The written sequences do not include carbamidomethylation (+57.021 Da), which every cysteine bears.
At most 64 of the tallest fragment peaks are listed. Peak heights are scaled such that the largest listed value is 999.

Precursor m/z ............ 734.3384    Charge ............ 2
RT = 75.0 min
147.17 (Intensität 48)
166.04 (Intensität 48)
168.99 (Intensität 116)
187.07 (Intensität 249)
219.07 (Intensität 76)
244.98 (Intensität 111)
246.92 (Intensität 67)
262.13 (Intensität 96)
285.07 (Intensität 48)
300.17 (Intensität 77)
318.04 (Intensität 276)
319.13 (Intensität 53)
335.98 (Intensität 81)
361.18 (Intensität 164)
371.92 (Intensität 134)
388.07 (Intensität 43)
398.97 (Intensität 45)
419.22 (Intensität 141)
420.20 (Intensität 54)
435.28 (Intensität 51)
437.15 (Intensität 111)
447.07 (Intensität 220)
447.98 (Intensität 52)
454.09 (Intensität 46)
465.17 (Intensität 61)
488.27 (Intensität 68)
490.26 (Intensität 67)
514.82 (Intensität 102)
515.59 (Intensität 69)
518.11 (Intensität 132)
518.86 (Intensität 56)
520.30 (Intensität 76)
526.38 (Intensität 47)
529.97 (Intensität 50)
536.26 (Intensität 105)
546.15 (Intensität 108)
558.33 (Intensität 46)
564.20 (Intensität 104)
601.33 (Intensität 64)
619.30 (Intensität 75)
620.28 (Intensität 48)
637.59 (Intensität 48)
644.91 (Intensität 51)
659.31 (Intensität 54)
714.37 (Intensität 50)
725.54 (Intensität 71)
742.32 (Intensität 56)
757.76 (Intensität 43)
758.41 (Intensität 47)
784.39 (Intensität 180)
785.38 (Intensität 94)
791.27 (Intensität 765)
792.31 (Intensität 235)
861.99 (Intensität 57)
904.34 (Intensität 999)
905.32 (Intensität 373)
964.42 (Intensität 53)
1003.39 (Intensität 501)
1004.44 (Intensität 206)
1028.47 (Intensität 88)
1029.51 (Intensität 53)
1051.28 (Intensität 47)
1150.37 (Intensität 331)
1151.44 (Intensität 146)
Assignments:
y1 147.17
y2 262.13
y3 361.18
y4 490.26
y5 619.30
y7 791.27
y8 904.34
y9 1003.39
y10 1150.37
b2 187.07
b3 318.04
b4 465.17
b5 564.20
y2-NH3 244.98
b2-H2O 168.99
b3-H2O 300.17
b4-H2O 447.07
b5-H2O 546.15
b6-H2O 659.31
a4 437.15
a5 536.26
b4-H2O iso1 447.98
y7 iso1 792.31
y8 iso1 905.32
y9 iso1 1004.44
y10 iso1 1151.44
Candidates, best first:
1. EGMFVLGDEEVDK 0.99
Modified residues: none
Elemental formula: C63H98N14O24S
Theoretical neutral mass: 1466.6599 Da
Mass error: +1.6 ppm
Matched intensity: 69%
Backbone bonds with an ion: 10 of 12
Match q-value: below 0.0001
Taxon: Filifactor alocis

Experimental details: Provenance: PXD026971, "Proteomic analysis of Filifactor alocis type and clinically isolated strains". Sample from Filifactor alocis. Recorded for this sample: material: cells; medium: fastidious anaerobe agar; time: 3 days; extract: tryptic digest (PreOmics iST). The enzyme used for digestion was trypsin. MS instrument: Orbitrap Fusion | fragmentation: HCD. Fragments were measured at unit resolution, so match them within 0.5 m/z.